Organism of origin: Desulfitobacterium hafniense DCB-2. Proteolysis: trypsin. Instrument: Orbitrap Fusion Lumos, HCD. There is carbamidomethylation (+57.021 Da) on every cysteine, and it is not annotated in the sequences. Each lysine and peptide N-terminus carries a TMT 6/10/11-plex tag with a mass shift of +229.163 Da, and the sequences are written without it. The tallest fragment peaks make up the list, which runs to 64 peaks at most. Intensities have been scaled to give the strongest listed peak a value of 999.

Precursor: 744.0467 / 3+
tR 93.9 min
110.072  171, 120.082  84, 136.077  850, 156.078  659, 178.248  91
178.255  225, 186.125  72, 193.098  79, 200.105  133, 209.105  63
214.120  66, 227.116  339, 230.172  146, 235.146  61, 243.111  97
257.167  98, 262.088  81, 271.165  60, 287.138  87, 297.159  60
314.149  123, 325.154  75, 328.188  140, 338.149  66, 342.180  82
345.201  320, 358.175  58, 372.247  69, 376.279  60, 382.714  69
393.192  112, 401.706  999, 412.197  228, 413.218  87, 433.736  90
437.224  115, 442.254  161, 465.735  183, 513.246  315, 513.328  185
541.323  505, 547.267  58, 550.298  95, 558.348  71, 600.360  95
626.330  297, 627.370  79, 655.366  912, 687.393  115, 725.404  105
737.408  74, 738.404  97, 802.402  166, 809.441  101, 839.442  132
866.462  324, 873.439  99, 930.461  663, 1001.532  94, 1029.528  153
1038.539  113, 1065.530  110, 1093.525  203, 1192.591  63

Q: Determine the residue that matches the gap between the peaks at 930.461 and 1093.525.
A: That is a gap of 163.064, so it matches tyrosine (Y) (residue mass 163.063).

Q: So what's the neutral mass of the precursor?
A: Take the m/z, subtract 1.00728, multiply what remains by 3, and you get 2229.118 Da.

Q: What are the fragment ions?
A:
  156.078 y(1)
  227.116 y(2)
  412.197 y(4)
  513.246 y(5)
  626.330 y(6)
  725.404 y(7)
  839.442 y(8)
  1038.539 y(10)
  345.201 b(1)
  442.254 b(2)
  541.323 b(3)
  655.366 b(4)
  802.402 b(5)
  873.439 b(6)
  930.461 b(7)
  1093.525 b(8)
  1192.591 b(9)
  209.105 y(2)-H2O
  338.149 y(3)-NH3
  738.404 b(5)-CH4SO
  809.441 b(6)-CH4SO
  866.462 b(7)-CH4SO
  1029.528 b(8)-CH4SO
  513.328 a(3)
  627.370 a(4)
  1065.530 a(8)
  186.125 internal VN-CO
  200.105 internal AQ
  214.120 internal VN
  243.111 internal QN
  262.088 internal NM(ox)
  287.138 internal TGQ
  314.149 internal AQN
  342.180 internal QNV
  358.175 internal TGQA
  413.218 internal VAQN
  110.072 imm(H)
  136.077 imm(Y)
  230.172 intact tag

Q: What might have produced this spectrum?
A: {"DPVNM(ox)AGYVAQNVLTGQAH": "almost certain"}

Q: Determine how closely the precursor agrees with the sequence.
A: Theoretical m/z 744.0423; mass error +5.9 ppm.

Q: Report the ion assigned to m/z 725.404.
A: Assignment for m/z 725.404: y(7), i.e. the last 7 residues (VLTGQAH), charge 1+.

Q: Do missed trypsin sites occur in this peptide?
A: Zero.

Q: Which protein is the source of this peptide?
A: FAD-dependent pyridine nucleotide-disulphide oxidoreductase (Dhaf_1505, B8FP32), residues 435 to 453.